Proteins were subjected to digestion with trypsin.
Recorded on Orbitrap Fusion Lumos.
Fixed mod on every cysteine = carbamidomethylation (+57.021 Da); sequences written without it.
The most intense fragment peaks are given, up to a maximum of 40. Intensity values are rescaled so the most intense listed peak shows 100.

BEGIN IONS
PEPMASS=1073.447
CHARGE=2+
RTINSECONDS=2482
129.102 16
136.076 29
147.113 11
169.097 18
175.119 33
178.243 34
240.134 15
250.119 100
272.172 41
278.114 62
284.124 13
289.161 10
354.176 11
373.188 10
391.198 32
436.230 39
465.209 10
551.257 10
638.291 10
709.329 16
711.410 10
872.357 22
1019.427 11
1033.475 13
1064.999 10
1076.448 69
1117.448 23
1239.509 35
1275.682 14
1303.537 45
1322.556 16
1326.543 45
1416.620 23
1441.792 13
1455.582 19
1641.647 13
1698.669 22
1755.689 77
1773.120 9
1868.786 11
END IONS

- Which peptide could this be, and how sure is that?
  NYIGGGEESYGFM[Dioxidation]ASDFNR
Certainty: 90%
Runners-up: n/a

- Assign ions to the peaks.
  a2 = 250.119, y16 = 1755.689, y9 = 1076.448, b2 = 278.114, y11 = 1326.543, y3 = 436.230, y10 = 1239.509, y1 = 175.119, b3 = 391.198, immonium Y = 136.076, y15 = 1698.669, y7 = 872.357, y12 = 1455.582, y6 = 709.329, y14 = 1641.647, y17 = 1868.786, y8 = 1019.427, y4 = 551.257, y5 = 638.291, y2 = 289.161, b3-H2O = 373.188

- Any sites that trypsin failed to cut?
  No missed cleavages.

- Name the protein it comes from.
  Phosphoglucomutase (PIOMA14_II_0795, A0A0S3UPC1), residues 437 to 455 (other genes whose proteins hold it: 9).

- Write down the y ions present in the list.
  y1, y2, y3, y4, y5, y6, y7, y8, y9, y10, y11, y12, y14, y15, y16 and y17.

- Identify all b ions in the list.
  b2 and b3.